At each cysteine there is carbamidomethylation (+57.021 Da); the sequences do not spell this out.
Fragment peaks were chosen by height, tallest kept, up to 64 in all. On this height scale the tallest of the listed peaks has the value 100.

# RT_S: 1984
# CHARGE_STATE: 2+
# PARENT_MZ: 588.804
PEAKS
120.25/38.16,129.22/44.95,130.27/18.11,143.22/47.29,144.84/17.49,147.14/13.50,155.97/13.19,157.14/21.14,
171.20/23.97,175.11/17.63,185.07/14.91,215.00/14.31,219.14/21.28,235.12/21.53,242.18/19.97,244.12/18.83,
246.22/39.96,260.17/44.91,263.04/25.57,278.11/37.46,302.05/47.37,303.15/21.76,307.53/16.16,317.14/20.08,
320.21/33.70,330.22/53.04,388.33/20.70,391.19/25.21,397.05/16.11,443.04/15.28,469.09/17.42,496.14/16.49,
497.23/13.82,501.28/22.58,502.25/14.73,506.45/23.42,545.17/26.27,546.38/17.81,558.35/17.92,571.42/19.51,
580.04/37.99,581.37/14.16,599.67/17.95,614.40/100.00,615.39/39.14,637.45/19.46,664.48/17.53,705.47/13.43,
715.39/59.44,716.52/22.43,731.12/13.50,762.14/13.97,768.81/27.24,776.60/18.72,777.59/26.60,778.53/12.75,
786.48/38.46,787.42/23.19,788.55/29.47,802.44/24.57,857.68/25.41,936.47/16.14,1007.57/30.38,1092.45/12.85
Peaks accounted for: y1 +R = 175.11 | y2 +A = 246.22 | y3 +A = 317.14 | y6 +PAE = 614.40 | y7 +T = 715.39 | y8 +A = 786.48 | b3 +ATF = 320.21 | b4 +A = 391.19 | y1-H2O = 157.14 | parent-H2O 2+ = 580.04 | F immonium = 120.25 | y6 isotope = 615.39 | y7 isotope = 716.52 | y8 isotope = 787.42
Putative IDs:
1. ATFAATPAEAAR [0.99]
Formula: C51H81N15O17
Bonds covered: 7 of 11
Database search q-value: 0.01
Precursor neutral mass: 1175.593 Da

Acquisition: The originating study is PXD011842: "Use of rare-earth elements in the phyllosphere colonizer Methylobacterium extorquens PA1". The sample originates from Methylorubrum extorquens PA1. Sample conditions: strain: PA1; material: bacterial cells; setting: in planta (Arabidopsis thaliana phyllosphere). Proteins were digested with trypsin. The measurements used Orbitrap Fusion as the mass spectrometer and HCD for fragmentation. Fragments were measured at unit resolution, so match them within 0.5 m/z.